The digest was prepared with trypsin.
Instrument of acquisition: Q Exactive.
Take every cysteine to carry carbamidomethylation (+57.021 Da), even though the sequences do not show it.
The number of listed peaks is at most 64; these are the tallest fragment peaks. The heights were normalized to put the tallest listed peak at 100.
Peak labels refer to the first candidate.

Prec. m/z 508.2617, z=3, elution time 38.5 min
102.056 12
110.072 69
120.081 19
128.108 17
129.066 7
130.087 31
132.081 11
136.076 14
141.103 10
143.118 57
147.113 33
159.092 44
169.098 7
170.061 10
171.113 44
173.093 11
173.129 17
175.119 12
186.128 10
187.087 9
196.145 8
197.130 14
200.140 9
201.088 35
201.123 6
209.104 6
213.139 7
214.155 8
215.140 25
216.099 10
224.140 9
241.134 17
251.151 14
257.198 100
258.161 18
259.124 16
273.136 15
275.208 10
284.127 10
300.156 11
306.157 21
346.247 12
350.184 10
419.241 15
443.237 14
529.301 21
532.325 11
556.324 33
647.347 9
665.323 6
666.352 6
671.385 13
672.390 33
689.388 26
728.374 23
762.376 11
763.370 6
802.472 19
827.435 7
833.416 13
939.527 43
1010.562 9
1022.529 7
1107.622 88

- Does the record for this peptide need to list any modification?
  No, none.

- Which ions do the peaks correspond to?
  {"y1": 147.113, "y5": 529.301, "y6": 666.352, "y9": 1022.529, "b2": 201.123, "b6": 728.374, "y1-NH3": 130.087, "a2": 173.129, "imm E": 102.056, "imm H": 110.072, "imm W": 159.092}

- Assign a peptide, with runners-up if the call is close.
    VTNWLNEHPDAVK (confidence 99%)
Probable second peptide in the scan: VAEIPAHLLDDAKK/3 at m/z 507.29, with b2 171.113, y2 275.208, b3 300.156, y3 346.247, y6 689.388, y7 802.472, y8 939.527, y9 1010.562, y10 1107.622